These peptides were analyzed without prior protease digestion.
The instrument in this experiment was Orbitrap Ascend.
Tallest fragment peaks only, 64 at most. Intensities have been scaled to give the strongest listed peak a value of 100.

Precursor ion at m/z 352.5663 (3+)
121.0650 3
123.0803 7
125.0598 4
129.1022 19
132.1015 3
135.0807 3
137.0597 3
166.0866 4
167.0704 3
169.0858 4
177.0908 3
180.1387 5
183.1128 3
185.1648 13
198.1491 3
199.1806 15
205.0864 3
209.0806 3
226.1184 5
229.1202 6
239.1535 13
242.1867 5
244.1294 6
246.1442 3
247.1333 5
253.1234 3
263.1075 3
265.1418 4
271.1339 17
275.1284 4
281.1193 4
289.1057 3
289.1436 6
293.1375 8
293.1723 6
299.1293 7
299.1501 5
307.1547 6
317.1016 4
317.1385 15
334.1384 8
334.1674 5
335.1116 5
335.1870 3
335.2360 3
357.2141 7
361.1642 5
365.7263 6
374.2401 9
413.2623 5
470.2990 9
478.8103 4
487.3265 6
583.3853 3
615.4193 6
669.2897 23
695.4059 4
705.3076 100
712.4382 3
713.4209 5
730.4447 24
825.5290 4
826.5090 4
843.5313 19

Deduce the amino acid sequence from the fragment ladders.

The precursor is at m/z 352.5663, its charge is 3+, and its neutral mass is 1054.677 Da.

y ions, from the C-terminus, starting at water plus a proton (19.018):
y1 132.1015: +113.0837 = L/I
y2 246.1442: +114.0427 = N
y3 374.2401: +128.0959 = K
y4 487.3265: +113.0864 = L/I
y5 615.4193: +128.0928 = K
y6 730.4447: +115.0254 = D
y7 843.5313: +113.0866 = L/I
Gap between the last y ion and the whole peptide (MH+): 212.15 = a gap, perhaps L/I + V

Putting the steps together: (212.15 Da)LDKLKNL. This is not a full sequence. Leu and Ile weigh the same, so both are written L.

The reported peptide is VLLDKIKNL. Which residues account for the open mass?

212.15: VL, 212.152 by calculation
Peptide mass: 1054.675 Da (calculated).

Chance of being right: 99%
Annotation:
132.1015  y1
246.1442  y2
374.2401  y3
487.3265  y4
615.4193  y5
730.4447  y6
365.7263  y6++
843.5313  y7
478.8103  y8++
229.1202  y2-NH3
357.2141  y3-NH3
470.2990  y4-NH3
712.4382  y6-H2O
713.4209  y6-NH3
826.5090  y7-NH3
413.2623  y7-H2O++
185.1648  a2